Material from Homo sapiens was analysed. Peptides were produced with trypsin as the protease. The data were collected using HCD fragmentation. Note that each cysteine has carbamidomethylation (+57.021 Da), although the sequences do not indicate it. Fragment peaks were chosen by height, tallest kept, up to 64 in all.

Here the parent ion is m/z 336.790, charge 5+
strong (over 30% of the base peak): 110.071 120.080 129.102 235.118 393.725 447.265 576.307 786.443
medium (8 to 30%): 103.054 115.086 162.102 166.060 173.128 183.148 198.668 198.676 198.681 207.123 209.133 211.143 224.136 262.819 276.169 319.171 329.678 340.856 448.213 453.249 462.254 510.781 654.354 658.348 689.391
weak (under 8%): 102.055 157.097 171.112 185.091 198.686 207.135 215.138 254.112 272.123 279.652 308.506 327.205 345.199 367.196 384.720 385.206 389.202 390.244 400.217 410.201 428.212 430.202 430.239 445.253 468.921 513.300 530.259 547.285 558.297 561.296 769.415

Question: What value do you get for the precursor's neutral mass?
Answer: 1678.914 Da, from (m/z − 1.00728) × 5.

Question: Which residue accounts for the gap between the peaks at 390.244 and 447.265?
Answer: Delta = 57.021; match: glycine (G) (residue mass 57.021).

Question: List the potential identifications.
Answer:
1) FKPSSLPHPLEGSRK [99%]

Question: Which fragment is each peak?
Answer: [(102.055, "Imm-E"), (110.071, "Imm-H"), (120.080, "Imm-F"), (129.102, "y1-H2O"), (157.097, "int PS-CO"), (183.148, "int LP-CO"), (185.091, "int PS"), (207.123, "int PH-CO"), (211.143, "int LP"), (224.136, "y4++"), (235.118, "int PH"), (254.112, "int PSS-H2O"), (262.819, "y7+++"), (272.123, "int PSS"), (276.169, "b2"), (279.652, "y5-H2O++"), (308.506, "y8+++"), (340.856, "y9+++"), (345.199, "y6++"), (384.720, "y7-H2O++"), (385.206, "int PSSL"), (390.244, "y3"), (393.725, "y7++"), (400.217, "int KPSS"), (430.202, "int EGSR"), (430.239, "y4-NH3"), (445.253, "int LPHP"), (447.265, "y4"), (453.249, "y8-H2O++"), (462.254, "y8++"), (468.921, "y13+++"), (510.781, "y9++"), (530.259, "b5-NH3"), (547.285, "b5"), (558.297, "y5-H2O"), (576.307, "y5"), (654.354, "y12++"), (689.391, "y6"), (769.415, "y7-NH3"), (786.443, "y7")]

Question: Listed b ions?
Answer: b2 and b5.

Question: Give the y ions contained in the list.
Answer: y3, y4, y5, y6, y7, y8, y9, y12 and y13.

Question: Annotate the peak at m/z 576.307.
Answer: Assignment for m/z 576.307: y5, i.e. the last 5 residues (EGSRK), charge 1+.